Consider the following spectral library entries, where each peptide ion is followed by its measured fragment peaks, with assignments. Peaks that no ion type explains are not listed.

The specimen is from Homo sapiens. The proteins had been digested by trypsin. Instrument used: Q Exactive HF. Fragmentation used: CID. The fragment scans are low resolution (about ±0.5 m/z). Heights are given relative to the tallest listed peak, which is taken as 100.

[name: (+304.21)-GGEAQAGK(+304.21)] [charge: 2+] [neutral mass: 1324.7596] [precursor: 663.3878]
Peak m/z, height, Annotation
875.44, 32, b7
818.43, 36, b6
778.47, 38, y5
747.38, 50, b5
707.39, 31, y4
654.56, 100, precursor-H2O 2+
620.30, 15, b4 isotope
619.36, 35, b4
579.37, 78, y3
548.35, 42, b3
508.40, 40, y2
451.31, 59, y1
END
Est. probability: 99%

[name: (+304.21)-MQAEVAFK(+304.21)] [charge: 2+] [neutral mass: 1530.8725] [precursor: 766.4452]
Peak m/z, height, Annotation
1096.64, 23, y7
1081.57, 22, b7
968.59, 25, y6
934.49, 36, b6
863.46, 27, b5
757.63, 100, precursor-H2O 2+
736.41, 20, a4
669.35, 32, y3
635.27, 31, b3
598.37, 31, y2
564.31, 27, b2
451.29, 44, y1
436.27, 21, b1
END
Est. probability: 99%

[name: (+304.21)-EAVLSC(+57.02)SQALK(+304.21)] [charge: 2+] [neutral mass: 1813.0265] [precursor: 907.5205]
Peak m/z, height, Annotation
1380.79, 44, y10
1363.66, 75, b10
1309.66, 25, y9
1250.64, 49, b9
1210.69, 100, y8
1179.56, 29, b8
1098.55, 20, y7 isotope
1097.60, 90, y7
1010.56, 33, y6
898.60, 95, precursor-H2O 2+
850.53, 38, y5
804.47, 30, b5
717.43, 77, b4
635.41, 46, y3
604.38, 86, b3
564.44, 45, y2
505.32, 44, b2
451.36, 96, y1
434.27, 45, b1
END
Est. probability: 99%

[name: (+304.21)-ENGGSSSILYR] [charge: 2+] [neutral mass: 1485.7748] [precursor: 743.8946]
Peak m/z, height, Annotation
1312.63, 22, b10
1149.67, 19, b9
1054.54, 16, y10 isotope
1053.52, 48, y10
1036.56, 32, b8
939.46, 19, y9
923.39, 12, b7
905.36, 11, b7-H2O
735.07, 100, precursor-H2O 2+
662.36, 9, b4
548.31, 13, b2
451.35, 13, y3
434.21, 32, b1
END
Est. probability: 99%

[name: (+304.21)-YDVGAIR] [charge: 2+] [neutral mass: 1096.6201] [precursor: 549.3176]
Peak m/z, height, Annotation
924.50, 2, b6 isotope
923.50, 11, b6
811.40, 2, b5 isotope
810.45, 17, b5
739.38, 5, b4
711.48, 13, a4
682.38, 3, b3
630.42, 3, y6
584.28, 6, b2 isotope
583.34, 86, b2
540.47, 12, precursor-H2O 2+
516.31, 10, y5 isotope
515.35, 100, y5
498.25, 2, y5-NH3
468.30, 4, b1
416.29, 2, y4
271.19, 2, y2-NH3
175.12, 4, y1
END
Est. probability: 99%